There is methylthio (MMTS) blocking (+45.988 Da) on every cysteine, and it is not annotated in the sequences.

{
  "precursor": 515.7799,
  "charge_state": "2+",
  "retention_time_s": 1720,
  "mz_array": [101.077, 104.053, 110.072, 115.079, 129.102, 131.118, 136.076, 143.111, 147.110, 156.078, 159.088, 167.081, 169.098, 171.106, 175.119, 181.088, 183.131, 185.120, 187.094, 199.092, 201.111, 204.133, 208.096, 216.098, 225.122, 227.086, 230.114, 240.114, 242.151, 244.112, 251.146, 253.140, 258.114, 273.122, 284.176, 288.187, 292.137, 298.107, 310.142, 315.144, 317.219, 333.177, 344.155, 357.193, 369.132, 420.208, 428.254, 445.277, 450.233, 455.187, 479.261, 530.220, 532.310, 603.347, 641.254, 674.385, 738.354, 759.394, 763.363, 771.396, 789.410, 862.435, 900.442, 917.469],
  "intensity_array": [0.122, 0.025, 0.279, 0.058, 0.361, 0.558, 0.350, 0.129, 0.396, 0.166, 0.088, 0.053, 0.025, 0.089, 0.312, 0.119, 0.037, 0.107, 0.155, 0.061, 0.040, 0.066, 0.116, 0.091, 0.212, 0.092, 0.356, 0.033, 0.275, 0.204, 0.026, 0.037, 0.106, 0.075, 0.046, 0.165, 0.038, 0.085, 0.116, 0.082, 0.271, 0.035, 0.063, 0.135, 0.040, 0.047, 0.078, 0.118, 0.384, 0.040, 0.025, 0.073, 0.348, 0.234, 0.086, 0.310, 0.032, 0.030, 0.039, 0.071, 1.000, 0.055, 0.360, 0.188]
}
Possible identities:
- IQDAASQGLK - 0.99
Mods: none
Formula: C43H75N13O16
Mass error: -0.2 ppm
Intensity explained: 53%
Backbone bonds with an ion: 8 of 9
Protein: Raftlin (RFTN1, Q7SZI5)
Precursor neutral mass: 1029.545 Da
Labelled peaks: 147.110 (y1), 317.219 (y3), 445.277 (y4), 532.310 (y5), 603.347 (y6), 674.385 (y7), 789.410 (y8), 917.469 (y9), 242.151 (b2), 129.102 (y1-18), 428.254 (y4-17), 771.396 (y8-18), 900.442 (y9-17), 450.233 (y9-18(2+)), 225.122 (b2-17), 216.098 (int(SQ)), 230.114 (int(AAS)), 273.122 (int(SQG)), 344.155 (int(ASQG))

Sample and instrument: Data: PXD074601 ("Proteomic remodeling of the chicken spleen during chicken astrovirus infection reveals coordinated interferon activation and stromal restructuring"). Sampled organism(s): Gallus gallus. Conditions of this sample: strain: specific-pathogen-free White Leghorn; material: spleen; time: 4 days post-infection. Proteins were proteolysed with trypsin. Acquisition instrument: Q Exactive.